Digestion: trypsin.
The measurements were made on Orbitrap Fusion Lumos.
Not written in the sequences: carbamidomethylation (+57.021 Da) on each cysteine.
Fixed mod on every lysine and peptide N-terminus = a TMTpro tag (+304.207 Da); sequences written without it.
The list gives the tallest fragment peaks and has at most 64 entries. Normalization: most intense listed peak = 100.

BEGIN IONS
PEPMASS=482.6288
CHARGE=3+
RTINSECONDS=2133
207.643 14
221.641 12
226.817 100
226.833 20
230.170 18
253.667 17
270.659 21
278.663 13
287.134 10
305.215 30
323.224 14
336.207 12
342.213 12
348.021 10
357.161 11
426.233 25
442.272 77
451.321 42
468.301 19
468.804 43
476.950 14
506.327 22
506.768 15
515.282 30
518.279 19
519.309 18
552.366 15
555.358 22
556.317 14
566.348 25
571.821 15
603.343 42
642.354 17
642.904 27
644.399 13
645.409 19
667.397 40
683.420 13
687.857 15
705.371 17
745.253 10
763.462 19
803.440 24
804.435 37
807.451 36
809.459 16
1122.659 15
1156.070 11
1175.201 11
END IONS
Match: HLQPNTK [medium]; alternatively HIQPNTK [very low]
Precursor neutral mass: 1444.865 Da
Fragment annotation (top candidate):
b1²⁺: 221.64
tag ion: 305.22
b3²⁺: 342.21
b1: 442.27
y1: 451.32
precursor-NH3³⁺: 476.95
y2: 552.37
b2: 555.36
b3: 683.42
y4: 763.46